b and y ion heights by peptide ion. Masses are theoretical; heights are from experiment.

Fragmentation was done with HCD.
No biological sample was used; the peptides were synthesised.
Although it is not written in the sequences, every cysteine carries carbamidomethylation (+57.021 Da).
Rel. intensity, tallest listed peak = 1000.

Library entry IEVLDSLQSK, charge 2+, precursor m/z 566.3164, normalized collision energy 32
(147.113, 144) <y1>
(234.145, 108) <y2>
(243.134, 1000) <b2>
(342.202, 206) <b3>
(362.203, 127) <y3>
(445.253, 6) <y8²⁺>
(475.287, 110) <y4>
(562.320, 183) <y5>
(570.313, 22) <b5>
(677.346, 286) <y6>
(770.429, 3) <b7>
(790.430, 406) <y7>
(889.499, 545) <y8>
(898.488, 20) <b8>
(985.520, 27) <b9>
(1018.542, 162) <y9>

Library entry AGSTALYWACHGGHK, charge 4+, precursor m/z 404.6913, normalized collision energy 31
(129.066, 121) <b2>
(147.113, 304) <y1>
(216.098, 67) <b3>
(268.140, 86) <y5²⁺>
(284.172, 117) <y2>
(317.146, 112) <b4>
(341.193, 81) <y3>
(348.156, 312) <y6²⁺>
(372.500, 31) <y9³⁺>
(383.674, 385) <y7²⁺>
(388.183, 574) <b5>
(398.215, 239) <y4>
(476.714, 1000) <y8²⁺>
(501.267, 201) <b6>
(535.274, 216) <y5>
(558.246, 708) <y9²⁺>
(614.788, 77) <y10²⁺>
(650.306, 40) <y11²⁺>
(695.304, 370) <y6>
(735.323, 17) <b14²⁺>
(766.341, 426) <y7>
(952.421, 77) <y8>
(1115.484, 7) <y9>

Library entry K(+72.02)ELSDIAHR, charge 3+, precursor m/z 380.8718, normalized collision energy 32
(156.593, 7) <y2²⁺>
(175.119, 1000) <y1>
(192.111, 40) <y3²⁺>
(222.129, 6) <b3²⁺>
(248.653, 31) <y4²⁺>
(312.178, 132) <y2>
(330.166, 87) <b2>
(349.683, 66) <y6²⁺>
(383.215, 165) <y3>
(406.225, 55) <y7²⁺>
(443.250, 25) <b3>
(470.746, 23) <y8²⁺>
(496.299, 28) <y4>
(611.326, 58) <y5>
(645.309, 60) <b5>
(698.358, 44) <y6>

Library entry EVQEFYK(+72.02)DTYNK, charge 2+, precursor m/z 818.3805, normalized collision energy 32
(147.113, 886) <y1>
(229.118, 361) <b2>
(261.156, 519) <y2>
(357.177, 287) <b3>
(420.709, 28) <y6²⁺>
(424.219, 447) <y3>
(525.267, 562) <y4>
(640.294, 588) <y5>
(640.296, 588) <y9²⁺>
(745.328, 17) <b11²⁺>
(840.410, 816) <y6>
(1003.473, 1000) <y7>
(1150.542, 553) <y8>
(1279.584, 671) <y9>
(1407.643, 87) <y10>

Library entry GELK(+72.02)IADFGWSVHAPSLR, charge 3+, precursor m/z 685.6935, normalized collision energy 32
(175.119, 314) <y1>
(288.203, 82) <y2>
(300.155, 410) <b3>
(400.213, 280) <b7²⁺>
(472.288, 1000) <y4>
(543.325, 292) <y5>
(628.830, 386) <y11²⁺>
(680.384, 113) <y6>
(778.404, 390) <y14²⁺>
(779.452, 929) <y7>
(866.484, 200) <y8>
(1052.564, 431) <y9>
(1109.585, 304) <y10>
(1767.870, 123) <b16>

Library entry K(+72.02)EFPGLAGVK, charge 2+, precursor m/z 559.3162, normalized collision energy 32
(147.113, 207) <y1>
(244.166, 10) <y5²⁺>
(303.203, 258) <y3>
(321.203, 81) <y7²⁺>
(330.166, 796) <b2>
(372.700, 11) <b6²⁺>
(374.240, 176) <y4>
(394.737, 29) <y8²⁺>
(408.219, 9) <b7²⁺>
(477.234, 378) <b3>
(486.263, 44) <b9²⁺>
(487.324, 43) <y5>
(544.345, 169) <y6>
(641.398, 1000) <y7>
(744.393, 28) <b6>
(788.466, 944) <y8>
(815.430, 11) <b7>
(872.451, 34) <b8>
(917.509, 195) <y9>
(971.520, 7) <b9>

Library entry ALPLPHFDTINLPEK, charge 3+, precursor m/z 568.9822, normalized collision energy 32
(147.113, 538) <y1>
(185.128, 569) <b2>
(243.650, 14) <y4²⁺>
(282.181, 19) <b3>
(300.671, 5) <y5²⁺>
(373.208, 755) <y3>
(407.737, 5) <y7²⁺>
(446.240, 82) <b8²⁺>
(486.292, 115) <y4>
(538.785, 100) <y9²⁺>
(553.306, 16) <b10²⁺>
(600.335, 298) <y5>
(607.314, 365) <y10²⁺>
(610.327, 113) <b11²⁺>
(655.841, 1000) <y11²⁺>
(712.383, 128) <y12²⁺>
(713.419, 131) <y6>
(715.396, 49) <b13²⁺>
(760.909, 253) <y13²⁺>
(776.445, 7) <b7>
(814.467, 73) <y7>
(817.451, 7) <y14²⁺>
(929.494, 172) <y8>
(1076.562, 441) <y9>
(1213.621, 70) <y10>
(1219.647, 5) <b11>
(1310.674, 48) <y11>